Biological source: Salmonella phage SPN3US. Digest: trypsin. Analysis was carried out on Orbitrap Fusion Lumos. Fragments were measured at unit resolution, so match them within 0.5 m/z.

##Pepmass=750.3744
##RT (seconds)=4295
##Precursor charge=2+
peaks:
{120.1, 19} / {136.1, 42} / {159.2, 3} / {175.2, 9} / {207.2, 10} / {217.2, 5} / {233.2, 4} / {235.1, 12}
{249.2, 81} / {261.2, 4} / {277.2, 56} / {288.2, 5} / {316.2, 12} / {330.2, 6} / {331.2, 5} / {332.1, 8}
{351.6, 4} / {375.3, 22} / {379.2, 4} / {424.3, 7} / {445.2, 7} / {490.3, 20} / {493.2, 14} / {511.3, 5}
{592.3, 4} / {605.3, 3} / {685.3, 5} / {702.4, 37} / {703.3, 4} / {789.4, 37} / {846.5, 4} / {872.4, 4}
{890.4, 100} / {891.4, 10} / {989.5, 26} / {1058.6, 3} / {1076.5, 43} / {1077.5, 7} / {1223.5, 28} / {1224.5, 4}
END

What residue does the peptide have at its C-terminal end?
R = arginine.

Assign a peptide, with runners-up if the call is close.
#1 YLFSVTSPDDSLR | 99%

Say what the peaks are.
890.4	y8
249.2	a2
277.2	b2
1076.5	y10
702.4	y6
789.4	y7
1223.5	y11
989.5	y9
375.3	y3
490.3	y4
120.1	imm. F
493.2	b4-H2O
891.4	y8 isotope
175.2	y1
424.3	b3
1077.5	y10 isotope
288.2	y2
511.3	b4
685.3	y6-NH3
703.3	y6 isotope
351.6	y6 2+
1224.5	y11 isotope
872.4	y8-H2O
592.3	b5-H2O
1058.6	y10-H2O
605.3	y5

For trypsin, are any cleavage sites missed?
The peptide contains none.

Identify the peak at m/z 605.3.
At m/z 605.3 the ion is y5, which denotes the last 5 residues (DDSLR), charge 1+.